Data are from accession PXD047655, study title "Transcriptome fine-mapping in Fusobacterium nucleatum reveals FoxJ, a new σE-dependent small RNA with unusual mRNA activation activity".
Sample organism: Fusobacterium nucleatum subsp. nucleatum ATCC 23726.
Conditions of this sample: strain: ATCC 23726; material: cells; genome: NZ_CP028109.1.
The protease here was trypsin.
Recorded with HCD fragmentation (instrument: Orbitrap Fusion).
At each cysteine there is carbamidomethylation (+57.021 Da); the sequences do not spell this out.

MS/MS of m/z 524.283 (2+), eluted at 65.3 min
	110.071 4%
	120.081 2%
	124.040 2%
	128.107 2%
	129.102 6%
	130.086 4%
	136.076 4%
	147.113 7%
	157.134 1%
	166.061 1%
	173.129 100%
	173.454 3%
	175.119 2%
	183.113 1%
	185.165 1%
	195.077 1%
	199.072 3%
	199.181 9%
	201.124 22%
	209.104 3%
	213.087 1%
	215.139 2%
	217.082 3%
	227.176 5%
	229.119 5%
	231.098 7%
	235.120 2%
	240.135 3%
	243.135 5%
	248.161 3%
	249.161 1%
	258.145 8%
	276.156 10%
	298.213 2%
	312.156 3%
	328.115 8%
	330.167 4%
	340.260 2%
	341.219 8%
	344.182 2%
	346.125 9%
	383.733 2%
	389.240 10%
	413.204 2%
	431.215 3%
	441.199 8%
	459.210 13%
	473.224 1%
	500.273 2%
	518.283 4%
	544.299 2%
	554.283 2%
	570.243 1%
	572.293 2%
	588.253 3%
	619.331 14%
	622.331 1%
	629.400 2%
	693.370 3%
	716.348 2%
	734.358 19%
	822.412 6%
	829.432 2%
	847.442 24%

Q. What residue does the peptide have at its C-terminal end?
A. Lysine, written K.

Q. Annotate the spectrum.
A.
- 147.113: y1 +K
- 276.156: y2 +E
- 389.240: y3 +I
- 518.283: y4 +E
- 619.331: y5 +T
- 734.358: y6 +D
- 847.442: y7 +L
- 201.124: b2 +SL
- 129.102: y1-H2O
- 130.086: y1-NH3
- 258.145: y2-H2O
- 500.273: y4-H2O
- 716.348: y6-H2O
- 829.432: y7-H2O
- 183.113: b2-H2O
- 173.129: a2
- 199.072: internal DT-H2O
- 199.181: internal LL-CO
- 213.087: internal TE-H2O
- 215.139: internal EI-CO
- 217.082: internal DT
- 227.176: internal LL
- 229.119: internal LD
- 231.098: internal TE
- 243.135: internal EI
- 312.156: internal LDT-H2O
- 328.115: internal DTE-H2O
- 330.167: internal LDT
- 344.182: internal TEI
- 346.125: internal DTE
- 459.210: internal LDTE
- 473.224: internal TEIE

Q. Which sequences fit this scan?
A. SLLDTEIEK [very strong]

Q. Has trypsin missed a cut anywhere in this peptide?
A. No, none.